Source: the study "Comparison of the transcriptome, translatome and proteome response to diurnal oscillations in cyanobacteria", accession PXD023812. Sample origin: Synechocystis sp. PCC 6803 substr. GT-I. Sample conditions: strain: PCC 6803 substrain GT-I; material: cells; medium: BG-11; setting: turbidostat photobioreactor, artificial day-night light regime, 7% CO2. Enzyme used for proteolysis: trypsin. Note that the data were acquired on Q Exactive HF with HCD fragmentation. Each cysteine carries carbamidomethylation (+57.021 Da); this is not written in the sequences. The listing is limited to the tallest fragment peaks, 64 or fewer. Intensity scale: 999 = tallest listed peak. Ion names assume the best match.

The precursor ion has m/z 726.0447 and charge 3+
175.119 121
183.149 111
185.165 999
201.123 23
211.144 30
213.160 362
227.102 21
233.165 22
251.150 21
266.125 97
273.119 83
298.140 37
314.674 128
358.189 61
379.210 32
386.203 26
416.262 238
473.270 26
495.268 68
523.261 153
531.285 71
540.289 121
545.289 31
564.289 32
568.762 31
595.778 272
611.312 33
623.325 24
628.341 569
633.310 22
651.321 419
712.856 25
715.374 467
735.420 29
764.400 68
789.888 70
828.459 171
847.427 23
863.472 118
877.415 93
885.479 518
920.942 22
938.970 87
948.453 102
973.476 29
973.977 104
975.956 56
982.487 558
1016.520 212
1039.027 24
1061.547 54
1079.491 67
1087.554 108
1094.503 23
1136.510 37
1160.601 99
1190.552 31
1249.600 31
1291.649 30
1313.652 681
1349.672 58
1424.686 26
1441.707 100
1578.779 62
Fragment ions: [(175.12, "y1"), (416.26, "y3"), (531.29, "y4"), (628.34, "y5"), (314.67, "y5^2"), (715.37, "y6"), (358.19, "y6^2"), (828.46, "y7"), (885.48, "y8"), (1016.52, "y9"), (1087.55, "y10"), (1313.65, "y12"), (1441.71, "y13"), (1578.78, "y14"), (789.89, "y14^2"), (938.97, "y17^2"), (982.49, "y18^2"), (1039.03, "y19^2"), (213.16, "b2"), (735.42, "b7"), (863.47, "b8"), (545.29, "b10^2"), (1160.60, "b11"), (1291.65, "b12"), (611.31, "y5-17"), (1424.69, "y13-17"), (973.48, "y18-18^2"), (973.98, "y18-17^2"), (185.17, "a2"), (201.12, "int(IS)"), (227.10, "int(PE)"), (251.15, "int(IH)"), (266.13, "int(HQ)"), (273.12, "int(SGQ)"), (298.14, "int(PEA)"), (379.21, "int(QIH)"), (386.20, "int(ISGQ)")]
Peptide: VISGQIHQPEAMGLSPDLQR (high, 99%)
PTMs: none
Molecular formula: C93H154N28O30S
Calculated monoisotopic mass: 2175.1106 Da
Share of listed intensity explained: 76%
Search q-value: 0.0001
Stretches of unproven order: G4-I6, P9-E10, L18-Q19